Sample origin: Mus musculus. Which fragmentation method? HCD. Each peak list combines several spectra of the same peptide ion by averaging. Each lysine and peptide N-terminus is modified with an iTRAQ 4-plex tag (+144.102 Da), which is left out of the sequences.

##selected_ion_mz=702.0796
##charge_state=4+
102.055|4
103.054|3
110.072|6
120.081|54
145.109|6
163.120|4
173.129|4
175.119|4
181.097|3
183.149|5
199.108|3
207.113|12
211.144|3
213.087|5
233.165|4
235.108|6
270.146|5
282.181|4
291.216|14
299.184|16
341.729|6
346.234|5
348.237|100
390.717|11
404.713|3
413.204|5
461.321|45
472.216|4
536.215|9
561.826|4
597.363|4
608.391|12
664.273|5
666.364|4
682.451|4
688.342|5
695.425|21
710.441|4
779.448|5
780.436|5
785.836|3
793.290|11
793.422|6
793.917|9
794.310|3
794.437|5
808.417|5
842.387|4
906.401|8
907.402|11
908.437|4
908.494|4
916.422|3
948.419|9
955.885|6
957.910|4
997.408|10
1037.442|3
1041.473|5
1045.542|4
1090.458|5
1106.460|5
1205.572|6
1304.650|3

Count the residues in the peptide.
Residues: 21.

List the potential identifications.
M[Oxidation]EDQELMS[Phospho]PEHTLETVSFLGK (strong)

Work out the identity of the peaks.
[(102.055, "imm E"), (110.072, "imm H"), (120.081, "imm F"), (145.109, "intact tag"), (207.113, "int(SF-28)"), (235.108, "int(SF)"), (291.216, "y1"), (348.237, "y2"), (461.321, "y3"), (472.216, "b3-64"), (536.215, "b3"), (608.391, "y4"), (664.273, "b4"), (695.425, "y5"), (785.836, "b12-98^2"), (906.401, "b6"), (955.885, "b14^2"), (997.408, "b15-18^2"), (1037.442, "b7"), (1090.458, "b17-18^2"), (1106.460, "b8-98")]

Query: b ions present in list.
b3, b4, b6, b7 and b14.